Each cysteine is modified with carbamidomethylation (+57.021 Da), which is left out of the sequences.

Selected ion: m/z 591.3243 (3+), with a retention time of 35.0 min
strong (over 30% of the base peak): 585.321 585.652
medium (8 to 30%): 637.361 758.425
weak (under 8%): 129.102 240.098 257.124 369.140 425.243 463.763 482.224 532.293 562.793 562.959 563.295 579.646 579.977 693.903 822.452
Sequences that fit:
1) QQELPIHRLYFTAR, 90%
Matched intensity: 92% | Cleavages seen: 6 of 13
Annotation:
ion	m/z
y7 2+	463.76
y8 2+	532.29
y10 2+	637.36
y11 2+	693.90
y12 2+	758.43
y13 2+	822.45
b2	257.12
b2-NH3	240.10
b3-NH3	369.14
b4-NH3	482.22
parent-H2O 3+	585.32
parent-NH3 3+	585.65

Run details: Experimental condition: run type: standard. Note that fragmentation was by HCD. Sample: chemically synthesised peptides.